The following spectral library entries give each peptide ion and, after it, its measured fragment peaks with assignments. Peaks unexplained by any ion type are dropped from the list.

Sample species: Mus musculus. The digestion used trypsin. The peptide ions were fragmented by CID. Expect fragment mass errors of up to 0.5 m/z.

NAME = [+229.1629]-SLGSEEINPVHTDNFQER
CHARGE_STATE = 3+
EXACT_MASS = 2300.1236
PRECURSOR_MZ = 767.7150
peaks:
473.3,10% [b7^2]
523.6,16% [y8^2]
574.1,4% [b4]
579.0,15% [b9^2 or y4]
622.0,61% [y10^2]
679.0,16% [y11^2]
693.1,14% [y5]
694.1,5% [y5 M+1]
697.1,27% [b11^2]
703.3,11% [b5]
735.4,12% [y12^2]
761.9,100% [precursor-18^3]
805.1,23% [b13^2]
808.2,9% [y6]
809.2,4% [y6 M+1]
832.3,40% [b6]
909.3,27% [y7]
910.5,16% [y7 M+1]
945.4,15% [b7]
946.4,7% [b7 M+1]
1029.4,3% [y8-17]
1046.4,38% [y8]
1047.4,24% [y8 M+1]
1059.4,36% [b8]
1060.5,30% [b8 M+1]
1064.0,6% [b17^2]
1242.4,13% [y10]
1243.4,11% [y10 M+1]
1255.6,12% [b10]
Certainty: 99%

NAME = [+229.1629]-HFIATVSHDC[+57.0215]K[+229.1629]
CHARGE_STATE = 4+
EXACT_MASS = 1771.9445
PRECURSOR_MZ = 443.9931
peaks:
257.6,7% [b2^2]
314.2,21% [b3^2]
349.8,9% [b4^2]
367.1,12% [b1]
368.0,2% [b1 M+1]
376.2,3% [y1]
438.1,9% [y5^2]
439.4,23% [precursor-18^4]
487.8,9% [y6^2]
514.1,20% [b2]
515.2,6% [b2 M+1]
536.1,3% [y2]
537.2,1% [y2 M+1]
538.3,27% [y7^2]
573.8,100% [y8^2]
627.2,3% [b3]
630.3,7% [y9^2]
Certainty: 99%

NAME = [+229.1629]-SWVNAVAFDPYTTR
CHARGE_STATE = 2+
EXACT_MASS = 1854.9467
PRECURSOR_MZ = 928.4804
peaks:
503.2,3% [b2]
602.1,4% [b3]
603.1,1% [b3 M+1]
637.1,100% [y5]
638.1,15% [y5 M+1]
716.1,2% [b4]
787.3,7% [b5]
886.3,11% [b6]
887.4,1% [b6 M+1]
919.2,7% [precursor-18^2]
957.2,4% [b7]
958.0,2% [b7 M+1]
970.2,5% [y8]
971.2,1% [y8 M+1]
1069.3,4% [y9]
1219.4,81% [b9]
1220.4,21% [b9 M+1]
1254.2,4% [y11]
1255.1,2% [y11 M+1]
Certainty: 99%

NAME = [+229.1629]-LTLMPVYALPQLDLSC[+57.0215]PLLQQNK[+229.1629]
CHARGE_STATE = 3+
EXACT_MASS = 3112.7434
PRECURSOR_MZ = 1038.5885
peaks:
376.1,7% [y1]
490.2,16% [y2]
524.1,5% [b7^2]
535.2,11% [y7^2]
557.1,5% [b3]
559.7,12% [b8^2]
618.2,20% [y3]
619.2,6% [y3 M+1]
688.2,32% [b4]
689.3,10% [b4 M+1]
715.4,5% [y10^2]
746.2,29% [y4]
747.1,10% [y4 M+1]
785.2,15% [b5 or b12^2]
843.1,22% [b13^2]
859.5,22% [y5]
884.2,14% [b6 or y13-18^2]
899.4,24% [b14^2]
942.2,60% [y14^2]
998.7,9% [y15^2]
1013.8,5% [b16-18^2]
1047.3,7% [b7]
1052.5,6% [y7-17]
1069.5,58% [y7]
1070.4,31% [y7 M+1]
1118.4,19% [b8]
1119.3,11% [b8 M+1]
1184.6,12% [b19^2]
1229.4,28% [y8]
1230.4,20% [y8 M+1]
1231.5,100% [b9]
1232.5,75% [b9 M+1]
1299.5,5% [y9-17]
1316.5,20% [y9]
1317.5,15% [y9 M+1]
1370.0,10% [b22^2]
1882.8,5% [y14]
1884.8,8% [b15]
1885.8,7% [b15 M+1]
Certainty: 99%

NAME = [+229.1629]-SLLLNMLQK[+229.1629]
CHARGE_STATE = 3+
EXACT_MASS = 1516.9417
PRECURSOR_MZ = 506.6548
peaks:
252.7,10% [y2^2]
309.2,13% [y3^2]
374.9,10% [y4^2]
376.3,40% [y1]
377.3,8% [y1 M+1]
385.9,12% [b5^2]
431.9,5% [y5^2]
451.3,100% [b6^2]
486.2,23% [y2-18]
487.2,48% [y2-17]
499.2,15% [b7-18^2 or b7-17^2]
500.8,25% [precursor-18^3]
504.2,12% [y2]
543.3,2% [b3]
571.9,13% [b8^2]
617.2,14% [y3]
618.3,3% [y3 M+1]
656.3,5% [b4]
657.4,1% [b4 M+1]
770.3,29% [b5]
771.3,8% [b5 M+1]
901.3,35% [b6]
902.4,8% [b6 M+1]
1014.4,4% [b7]
1015.4,2% [b7 M+1]
Certainty: 99%

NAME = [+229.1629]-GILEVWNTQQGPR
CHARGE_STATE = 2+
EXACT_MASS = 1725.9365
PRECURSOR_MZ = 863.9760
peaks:
287.2,12% [b1]
372.3,11% [a2]
400.2,19% [b2]
513.3,17% [b3]
642.2,65% [b4]
686.1,10% [y6]
741.4,58% [b5]
800.5,36% [y7]
855.1,100% [precursor-18^2]
927.3,20% [b6]
986.3,54% [y8]
1041.5,17% [b7]
1085.5,53% [y9]
1142.6,9% [b8]
1214.4,28% [y10]
1270.4,9% [b9]
1327.5,29% [y11]
1328.4,11% [y11 M+1]
1398.6,11% [b10]
Certainty: 99%